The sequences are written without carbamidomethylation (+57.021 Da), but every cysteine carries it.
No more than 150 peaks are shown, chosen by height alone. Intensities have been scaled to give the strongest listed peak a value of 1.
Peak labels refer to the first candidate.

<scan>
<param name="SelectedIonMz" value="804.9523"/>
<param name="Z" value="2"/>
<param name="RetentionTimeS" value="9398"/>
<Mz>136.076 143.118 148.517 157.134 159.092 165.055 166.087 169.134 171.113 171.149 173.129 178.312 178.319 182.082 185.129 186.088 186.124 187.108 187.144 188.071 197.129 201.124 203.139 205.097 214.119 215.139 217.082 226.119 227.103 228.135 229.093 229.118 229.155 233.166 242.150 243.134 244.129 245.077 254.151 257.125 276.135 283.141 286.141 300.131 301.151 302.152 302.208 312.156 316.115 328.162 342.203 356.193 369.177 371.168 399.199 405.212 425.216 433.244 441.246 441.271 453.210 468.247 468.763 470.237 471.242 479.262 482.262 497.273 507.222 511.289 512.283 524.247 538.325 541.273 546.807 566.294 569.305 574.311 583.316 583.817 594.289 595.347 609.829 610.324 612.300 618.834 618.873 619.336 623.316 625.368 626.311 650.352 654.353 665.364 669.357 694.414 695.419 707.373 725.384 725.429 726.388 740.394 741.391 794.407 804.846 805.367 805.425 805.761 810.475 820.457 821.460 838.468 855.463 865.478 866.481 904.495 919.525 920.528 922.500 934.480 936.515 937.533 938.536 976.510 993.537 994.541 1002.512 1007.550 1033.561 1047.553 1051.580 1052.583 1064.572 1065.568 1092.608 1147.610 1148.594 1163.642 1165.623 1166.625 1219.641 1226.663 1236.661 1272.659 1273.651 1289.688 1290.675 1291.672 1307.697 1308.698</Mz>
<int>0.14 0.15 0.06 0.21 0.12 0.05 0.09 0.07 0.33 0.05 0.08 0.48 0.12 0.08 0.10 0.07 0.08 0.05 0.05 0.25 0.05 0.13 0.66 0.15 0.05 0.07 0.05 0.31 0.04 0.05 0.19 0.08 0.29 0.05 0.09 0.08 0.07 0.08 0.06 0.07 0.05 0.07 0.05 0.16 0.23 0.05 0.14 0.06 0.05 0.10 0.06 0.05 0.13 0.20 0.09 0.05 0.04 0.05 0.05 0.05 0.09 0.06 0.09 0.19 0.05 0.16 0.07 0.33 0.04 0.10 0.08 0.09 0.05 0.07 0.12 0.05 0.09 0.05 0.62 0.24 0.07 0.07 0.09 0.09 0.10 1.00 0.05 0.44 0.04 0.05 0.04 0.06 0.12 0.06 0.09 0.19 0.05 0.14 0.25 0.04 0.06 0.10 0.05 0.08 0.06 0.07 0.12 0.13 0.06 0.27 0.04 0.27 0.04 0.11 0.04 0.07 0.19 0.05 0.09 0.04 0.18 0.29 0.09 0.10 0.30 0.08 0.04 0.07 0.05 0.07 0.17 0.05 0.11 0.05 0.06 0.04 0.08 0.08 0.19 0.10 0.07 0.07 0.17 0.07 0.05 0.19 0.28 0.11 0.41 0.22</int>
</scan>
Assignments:
- y2, 203.139
- y3, 302.208
- b3, 244.129
- b4, 301.151
- b6, 497.273
- b7, 612.300
- b8, 725.384
- b9, 838.468
- b10, 937.533
- b11, 1051.580
- b12, 1165.623
- b13, 1236.661
- b14, 1307.697
- y2-H2O, 185.129
- b3-H2O, 226.119
- b4-H2O, 283.141
- b6-H2O, 479.262
- b7-H2O, 594.289
- b8-H2O, 707.373
- b9-H2O, 820.457
- b10-H2O, 919.525
- b11-H2O, 1033.561
- b12-H2O, 1147.610
- b12-NH3, 1148.594
- b13-NH3, 1219.641
- b14-H2O, 1289.688
- b14-NH3, 1290.675
- a9, 810.475
- int(AAV), 242.150
- int(VGP), 254.151
- int(NAA), 257.125
- int(NNA), 300.131
- int(PVD), 312.156
- int(VNN), 328.162
- int(DLL), 342.203
- int(NAAV), 356.193
- int(GPVD), 369.177
- int(NNAA), 371.168
- int(VNNA), 399.199
- int(LVNN), 441.246
- int(VDLL), 441.271
- int(PVDLL), 538.325
- b4 M+1, 302.152
- b8 M+1, 726.388
- b9-H2O M+1, 821.460
- b10-H2O M+1, 920.528
- b10 M+1, 938.536
- b11 M+1, 1052.583
- b12 M+1, 1166.625
- b14-NH3 M+1, 1291.672
- b14 M+1, 1308.698
Best hit: GSVGPVDLLVNNAAVAL (99%)
Chemical formula: C71H121N19O23; Theoretical neutral mass: 1607.8883 Da; Matched intensity: 40%; Protein: L-xylulose reductase (DCXR, Q7Z4W1)

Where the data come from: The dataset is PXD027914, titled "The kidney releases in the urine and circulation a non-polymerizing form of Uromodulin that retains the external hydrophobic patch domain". The analysed material came from Homo sapiens. The sample: method: Orbitrap Fusion Lumos, chymotrypsin digest, EThcD. Digestion protease: chymotrypsin. Fragmentation was done with HCD.